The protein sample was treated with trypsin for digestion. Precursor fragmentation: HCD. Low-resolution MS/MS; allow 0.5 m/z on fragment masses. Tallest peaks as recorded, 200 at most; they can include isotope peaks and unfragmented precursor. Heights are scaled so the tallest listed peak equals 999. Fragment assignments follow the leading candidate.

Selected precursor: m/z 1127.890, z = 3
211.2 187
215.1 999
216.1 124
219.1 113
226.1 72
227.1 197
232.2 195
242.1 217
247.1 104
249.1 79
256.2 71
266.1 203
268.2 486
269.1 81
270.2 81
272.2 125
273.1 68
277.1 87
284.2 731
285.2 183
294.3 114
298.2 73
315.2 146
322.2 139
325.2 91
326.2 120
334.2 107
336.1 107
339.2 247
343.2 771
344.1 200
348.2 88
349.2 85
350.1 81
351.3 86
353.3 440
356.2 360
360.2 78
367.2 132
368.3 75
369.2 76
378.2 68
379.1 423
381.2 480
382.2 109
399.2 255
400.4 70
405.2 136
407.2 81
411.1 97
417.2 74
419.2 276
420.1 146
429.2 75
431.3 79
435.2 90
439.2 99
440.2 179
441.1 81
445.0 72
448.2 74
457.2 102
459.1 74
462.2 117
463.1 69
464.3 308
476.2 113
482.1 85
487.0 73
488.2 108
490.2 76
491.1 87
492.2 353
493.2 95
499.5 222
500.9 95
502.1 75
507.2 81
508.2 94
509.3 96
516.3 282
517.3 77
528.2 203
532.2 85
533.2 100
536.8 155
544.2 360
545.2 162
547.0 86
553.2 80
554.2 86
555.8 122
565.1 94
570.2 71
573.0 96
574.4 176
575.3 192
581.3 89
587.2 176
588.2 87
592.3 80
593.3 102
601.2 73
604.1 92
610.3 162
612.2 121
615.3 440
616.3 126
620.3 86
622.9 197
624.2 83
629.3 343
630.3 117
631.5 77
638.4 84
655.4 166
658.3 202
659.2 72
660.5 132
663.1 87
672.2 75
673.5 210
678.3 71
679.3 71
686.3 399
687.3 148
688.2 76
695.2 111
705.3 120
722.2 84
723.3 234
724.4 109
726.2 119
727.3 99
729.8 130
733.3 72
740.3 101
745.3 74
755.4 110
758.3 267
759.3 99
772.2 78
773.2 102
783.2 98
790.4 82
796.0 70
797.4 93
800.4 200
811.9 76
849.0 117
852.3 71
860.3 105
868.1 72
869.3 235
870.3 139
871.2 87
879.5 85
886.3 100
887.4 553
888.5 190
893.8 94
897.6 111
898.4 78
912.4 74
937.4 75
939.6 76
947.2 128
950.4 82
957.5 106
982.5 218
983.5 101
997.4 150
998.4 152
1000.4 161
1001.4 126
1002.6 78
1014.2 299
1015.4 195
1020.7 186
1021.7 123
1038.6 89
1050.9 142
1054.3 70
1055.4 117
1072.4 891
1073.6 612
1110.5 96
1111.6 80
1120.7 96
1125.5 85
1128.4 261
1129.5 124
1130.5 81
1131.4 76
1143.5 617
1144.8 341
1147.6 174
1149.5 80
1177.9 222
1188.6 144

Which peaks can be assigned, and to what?
284.2: y2 +HK | 399.2: y3 +D | 528.2: y4 +E | 629.3: y5 +T | 758.3: y6 +E | 887.4: y7 +E | 1015.4: y8 +Q | 1072.4: y9 +G | 1143.5: y10 +A | 1020.7: y18++ | 215.1: b2 +TL | 343.2: b3 +Q | 440.2: b4 +P | 610.3: b6 +LG | 957.5: b9 +LYA | 266.1: y2-H2O | 325.2: b3-H2O | 326.2: b3-NH3 | 939.6: b9-H2O | 315.2: a3 or y5++ | 630.3: y5 M+1 | 759.3: y6 M+1 | 888.5: y7 M+1 | 1073.6: y9 M+1

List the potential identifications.
TLQPLGLYAANSIFVGDYLTTAGQEETEDHK
Probability: 99%

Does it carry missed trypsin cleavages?
It has none.

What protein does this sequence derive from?
Biotin synthase (bioB, P53557), residues 282 to 312.

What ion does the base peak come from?
The ion observed at m/z 215.1 is b2. It represents the first 2 residues (TL), charge 1+.

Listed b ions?
b2, b3, b4, b6 and b9.